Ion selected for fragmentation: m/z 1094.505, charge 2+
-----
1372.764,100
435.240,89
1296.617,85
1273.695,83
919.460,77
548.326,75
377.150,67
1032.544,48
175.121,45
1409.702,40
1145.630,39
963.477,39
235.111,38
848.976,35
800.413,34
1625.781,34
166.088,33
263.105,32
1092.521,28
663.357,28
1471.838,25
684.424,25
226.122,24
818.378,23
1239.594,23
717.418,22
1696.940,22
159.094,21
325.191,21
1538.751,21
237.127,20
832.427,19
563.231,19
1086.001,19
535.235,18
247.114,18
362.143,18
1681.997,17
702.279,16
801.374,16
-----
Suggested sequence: DFNWSELGFEYHDLPYR
Conf.: 99%
Molecular formula: C103H134N24O30
Calculated monoisotopic mass: 2186.9698 Da
Observed mass: 2186.995 Da
Residues the ladder does not order: D1-F2, P15-Y16
What each peak is: 159.094 (Imm-W), 175.121 (y1), 235.111 (a2), 263.105 (b2), 377.150 (b3), 435.240 (y3), 535.235 (a4), 548.326 (y4), 563.231 (b4), 663.357 (y5), 800.413 (y6), 963.477 (y7), 1086.001 (prec-17^2), 1092.521 (y8), 1239.594 (y9), 1296.617 (y10), 1409.702 (y11), 1538.751 (y12), 1625.781 (y13)

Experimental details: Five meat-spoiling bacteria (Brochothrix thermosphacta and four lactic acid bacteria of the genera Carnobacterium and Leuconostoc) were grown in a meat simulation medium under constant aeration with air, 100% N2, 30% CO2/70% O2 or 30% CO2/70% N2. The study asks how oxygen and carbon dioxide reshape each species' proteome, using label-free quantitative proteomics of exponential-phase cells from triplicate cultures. Sample conditions: material: bacterial cells; medium: meat simulation medium; time: exponential growth phase. Proteins were subjected to digestion with trypsin. Peptides were fragmented with HCD and the spectra were recorded on Q Exactive HF-X.